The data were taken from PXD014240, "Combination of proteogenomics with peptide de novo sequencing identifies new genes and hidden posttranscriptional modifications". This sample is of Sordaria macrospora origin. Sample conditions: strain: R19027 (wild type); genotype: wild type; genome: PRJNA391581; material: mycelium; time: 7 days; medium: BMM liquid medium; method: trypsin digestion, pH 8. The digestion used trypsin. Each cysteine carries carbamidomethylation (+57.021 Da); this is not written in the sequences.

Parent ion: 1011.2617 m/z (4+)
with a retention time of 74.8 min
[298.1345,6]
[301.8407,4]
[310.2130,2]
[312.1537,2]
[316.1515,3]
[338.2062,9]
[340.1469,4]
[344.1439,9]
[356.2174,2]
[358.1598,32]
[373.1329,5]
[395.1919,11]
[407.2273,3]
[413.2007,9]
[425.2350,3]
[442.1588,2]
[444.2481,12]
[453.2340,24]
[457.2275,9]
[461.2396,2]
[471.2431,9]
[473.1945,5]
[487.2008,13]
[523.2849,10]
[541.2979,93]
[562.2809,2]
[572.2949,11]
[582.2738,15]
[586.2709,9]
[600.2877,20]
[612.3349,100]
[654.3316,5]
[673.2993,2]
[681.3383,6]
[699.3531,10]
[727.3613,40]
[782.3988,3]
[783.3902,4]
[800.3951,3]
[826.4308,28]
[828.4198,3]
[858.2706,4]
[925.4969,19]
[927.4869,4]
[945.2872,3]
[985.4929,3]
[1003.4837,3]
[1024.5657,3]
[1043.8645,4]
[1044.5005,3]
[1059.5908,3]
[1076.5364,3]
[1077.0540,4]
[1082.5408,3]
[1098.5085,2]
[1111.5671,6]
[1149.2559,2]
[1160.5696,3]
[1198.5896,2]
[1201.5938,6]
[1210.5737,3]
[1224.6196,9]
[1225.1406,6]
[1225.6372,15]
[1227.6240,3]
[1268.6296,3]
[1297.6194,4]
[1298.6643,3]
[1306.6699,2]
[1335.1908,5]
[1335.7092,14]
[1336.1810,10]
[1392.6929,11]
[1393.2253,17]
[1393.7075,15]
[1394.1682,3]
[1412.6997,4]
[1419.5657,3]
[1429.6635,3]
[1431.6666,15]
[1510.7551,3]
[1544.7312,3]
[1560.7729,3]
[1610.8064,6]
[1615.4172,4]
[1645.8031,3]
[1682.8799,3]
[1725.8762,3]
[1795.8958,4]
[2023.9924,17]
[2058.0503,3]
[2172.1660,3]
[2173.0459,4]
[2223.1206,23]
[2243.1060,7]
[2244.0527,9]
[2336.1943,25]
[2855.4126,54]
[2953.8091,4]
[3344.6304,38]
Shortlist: {"EILDEVTDSSVANGYIIAKPR[+0.9840]PGFEDAEVVVDAPPAEK": 0.60, "EILDEVTDSSVAN[+0.9840]GYIIAKPRPGFEDAEVVVDAPPAEK": 0.05}
The fragments leave the site open.
Neutral mass: 4041.018 Da
Assignments (best match):
* 612.3349 = y6
* 541.2979 = y5
* 727.3613 = y7
* 358.1598 = int(LDE)
* 826.4308 = y8
* 2336.1943 = y22
* 453.2340 = b4-H2O
* 2223.1206 = y21
* 600.2877 = b5
* 925.4969 = y9
* 2023.9924 = y19
* 582.2738 = b5-H2O
* 1225.6372 = y23++ isotope
* 444.2481 = y4
* 395.1919 = int(PPAE)
* 572.2949 = a5
* 523.2849 = y5-H2O
* 699.3531 = b6
* 344.1439 = int(DEV)
* 457.2275 = int(LDEV)
* 338.2062 = b3-H2O
* 471.2431 = b4
* 681.3383 = b6-H2O
* 1225.1406 = y23++
* 1335.1908 = y25++
* 340.1469 = int(LDE-H2O)
* 782.3988 = b7-H2O
* 1076.5364 = y20++
* 1003.4837 = y19-H2O++
* 1024.5657 = y10
* 800.3951 = b7
* 316.1515 = int(VTD)
* 1306.6699 = y24++
* 356.2174 = b3